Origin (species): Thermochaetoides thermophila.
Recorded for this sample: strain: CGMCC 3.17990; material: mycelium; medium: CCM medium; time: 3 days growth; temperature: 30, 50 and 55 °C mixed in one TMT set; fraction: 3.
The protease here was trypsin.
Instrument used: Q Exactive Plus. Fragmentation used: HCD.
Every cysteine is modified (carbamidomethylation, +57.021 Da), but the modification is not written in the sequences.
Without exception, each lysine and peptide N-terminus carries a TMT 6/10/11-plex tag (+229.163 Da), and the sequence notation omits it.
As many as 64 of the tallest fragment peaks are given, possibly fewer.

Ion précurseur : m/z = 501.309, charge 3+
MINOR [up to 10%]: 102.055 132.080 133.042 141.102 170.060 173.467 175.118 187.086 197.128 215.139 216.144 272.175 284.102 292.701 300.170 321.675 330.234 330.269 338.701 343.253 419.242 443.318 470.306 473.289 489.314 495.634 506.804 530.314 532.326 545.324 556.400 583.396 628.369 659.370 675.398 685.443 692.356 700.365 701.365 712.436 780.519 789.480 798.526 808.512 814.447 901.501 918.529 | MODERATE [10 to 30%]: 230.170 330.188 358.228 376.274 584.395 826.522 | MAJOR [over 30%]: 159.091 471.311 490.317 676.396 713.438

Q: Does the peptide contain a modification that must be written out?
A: No, nothing to report.

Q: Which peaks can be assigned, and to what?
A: 376.274 [y1 +K] | 490.317 [y2 +N] | 676.396 [y3 +W] | 338.701 [y3++] | 789.480 [y4 +I] | 918.529 [y5 +E] | 358.228 [b1 +Q] | 471.311 [b2 +L] | 584.395 [b3 +L] | 713.438 [b4 +E] | 826.522 [b5 +I] | 473.289 [y2-NH3] | 659.370 [y3-NH3] | 330.188 [y3-NH3++] | 901.501 [y5-NH3] | 808.512 [b5-H2O] | 330.234 [a1] | 443.318 [a2] | 556.400 [a3] | 685.443 [a4] | 798.526 [a5] | 495.634 [precursor-NH3+++] | 272.175 [IW-CO internal] | 300.170 [IW internal] | 102.055 [immonium E] | 159.091 [immonium W] | 230.170 [intact tag]

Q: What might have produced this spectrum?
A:
1. QLLEIWNK: 0.99

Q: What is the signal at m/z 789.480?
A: The peak at m/z 789.480 belongs to y4, i.e. the last 4 residues (IWNK), charge 1+.

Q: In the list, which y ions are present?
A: y1, y2, y3, y4 and y5.

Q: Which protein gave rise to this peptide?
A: Glutamate--cysteine ligase (CTHT_0052390, G0SDN3, Chaetomium thermophilum), residues 60 to 67.

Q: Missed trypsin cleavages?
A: None.